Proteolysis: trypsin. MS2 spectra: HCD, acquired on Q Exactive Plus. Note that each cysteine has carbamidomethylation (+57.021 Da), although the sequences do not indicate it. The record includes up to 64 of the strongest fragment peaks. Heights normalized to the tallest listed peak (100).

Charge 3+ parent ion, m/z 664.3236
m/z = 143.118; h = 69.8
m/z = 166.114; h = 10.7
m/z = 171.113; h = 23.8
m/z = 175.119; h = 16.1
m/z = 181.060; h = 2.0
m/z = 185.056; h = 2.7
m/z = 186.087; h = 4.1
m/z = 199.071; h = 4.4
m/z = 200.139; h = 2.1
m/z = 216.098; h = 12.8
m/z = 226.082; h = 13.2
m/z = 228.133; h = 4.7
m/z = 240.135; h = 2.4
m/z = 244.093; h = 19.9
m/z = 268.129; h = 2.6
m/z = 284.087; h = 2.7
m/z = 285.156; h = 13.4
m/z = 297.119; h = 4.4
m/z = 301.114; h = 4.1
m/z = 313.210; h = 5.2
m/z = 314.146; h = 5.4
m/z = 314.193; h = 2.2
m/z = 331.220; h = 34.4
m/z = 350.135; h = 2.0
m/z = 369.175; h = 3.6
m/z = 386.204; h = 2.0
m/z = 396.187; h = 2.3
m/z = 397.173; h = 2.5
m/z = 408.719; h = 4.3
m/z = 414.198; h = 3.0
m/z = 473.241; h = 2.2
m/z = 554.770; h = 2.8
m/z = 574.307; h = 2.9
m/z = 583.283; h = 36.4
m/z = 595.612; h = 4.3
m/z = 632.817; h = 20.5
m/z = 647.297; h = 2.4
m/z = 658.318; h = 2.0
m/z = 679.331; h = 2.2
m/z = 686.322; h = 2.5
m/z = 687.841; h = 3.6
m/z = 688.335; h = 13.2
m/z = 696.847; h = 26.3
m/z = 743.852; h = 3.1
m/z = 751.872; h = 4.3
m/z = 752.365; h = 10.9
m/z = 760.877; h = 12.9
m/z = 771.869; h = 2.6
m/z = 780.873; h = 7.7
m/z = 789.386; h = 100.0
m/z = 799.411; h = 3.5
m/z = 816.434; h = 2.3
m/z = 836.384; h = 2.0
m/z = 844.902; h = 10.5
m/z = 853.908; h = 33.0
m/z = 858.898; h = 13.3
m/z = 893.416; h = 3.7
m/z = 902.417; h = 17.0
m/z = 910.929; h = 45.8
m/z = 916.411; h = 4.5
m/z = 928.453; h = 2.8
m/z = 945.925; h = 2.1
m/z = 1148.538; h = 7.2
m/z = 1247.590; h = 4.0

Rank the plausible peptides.
GLNEGQQVGYELEQDRR
Probability correct: 99%

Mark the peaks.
{"y13++": 789.39, "a2": 143.12, "y15++": 910.93, "y9++": 583.28, "y2": 331.22, "y14++": 853.91, "y11++": 696.85, "b2": 171.11, "y10++": 632.82, "int. NE": 244.09, "y15-NH3++": 902.42, "y1": 175.12, "b3": 285.16, "y11-NH3++": 688.34, "int. NE-H2O": 226.08, "y12++": 760.88, "int. NE-CO": 216.10, "y12-NH3++": 752.37, "y2++": 166.11, "y14-H2O++": 844.90, "y13-NH3++": 780.87, "y9-NH3": 1148.54, "int. GQQ": 314.15, "y2-H2O": 313.21, "int. LN": 228.13, "y12-H2O++": 751.87, "y6++": 408.72, "int. NEG": 301.11, "int. GQ": 186.09, "y10-NH3": 1247.59, "y11-H2O++": 687.84, "y6-NH3": 799.41, "b4": 414.20, "y4": 574.31, "y8++": 554.77, "y7-NH3": 928.45, "b3-NH3": 268.13, "b4-NH3": 397.17, "y5-NH3": 686.32, "y6": 816.43, "b4-H2O": 396.19, "y2-NH3": 314.19, "y7++": 473.24, "int. LN-CO": 200.14, "p-H2O+++": 658.32, "int. GYE": 350.14, "a4": 386.20}